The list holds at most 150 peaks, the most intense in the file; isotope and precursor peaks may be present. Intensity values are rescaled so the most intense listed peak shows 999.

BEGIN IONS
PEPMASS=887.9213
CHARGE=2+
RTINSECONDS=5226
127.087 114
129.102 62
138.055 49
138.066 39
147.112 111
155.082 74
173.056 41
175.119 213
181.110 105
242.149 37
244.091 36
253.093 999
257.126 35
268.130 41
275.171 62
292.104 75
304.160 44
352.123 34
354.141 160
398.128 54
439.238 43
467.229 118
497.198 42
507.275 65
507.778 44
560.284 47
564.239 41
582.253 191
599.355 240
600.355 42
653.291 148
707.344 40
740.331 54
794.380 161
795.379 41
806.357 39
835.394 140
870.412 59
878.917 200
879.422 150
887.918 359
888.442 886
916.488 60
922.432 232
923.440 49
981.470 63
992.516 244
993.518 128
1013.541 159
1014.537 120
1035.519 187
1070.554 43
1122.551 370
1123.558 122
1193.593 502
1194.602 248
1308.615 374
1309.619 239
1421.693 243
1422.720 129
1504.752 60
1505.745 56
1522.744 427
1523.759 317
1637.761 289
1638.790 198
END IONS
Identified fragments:
y1	175.119
y2	304.160
y4	560.284
y5	707.344
y6	794.380
y7	922.432
y8	1035.519
y9	1122.551
y10	1193.593
y11	1308.615
y12	1421.693
y13	1522.744
y14	1637.761
b2	253.093
b3	354.141
b4	467.229
b5	582.253
b6	653.291
b7	740.331
b9	981.470
y13-H2O	1504.752
b5-H2O	564.239
b8-H2O	835.394
precursor-H2O 2+	878.917
precursor 2+	887.918
internal LQ	242.149
internal QQ	257.126
y6 isotope	795.379
precursor-H2O 2+ isotope	879.422
y7 isotope	923.440
y9 isotope	1123.558
y10 isotope	1194.602
y11 isotope	1309.619
y13-H2O isotope	1505.745
y13 isotope	1523.759
Matches: {"HDTLDASLQSFQQER": "near certain"}
Molecular formula: C74H115N23O28; Calculated mass: 1773.8282 Da; Explained intensity: 67%; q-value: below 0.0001; Order not shown by the fragments: none

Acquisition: The sample under study is from Mus musculus. Sample conditions: material: inferior vena cava tissue; time: postoperative day 7. Protease for the digest: trypsin. Recorded on Q Exactive HF.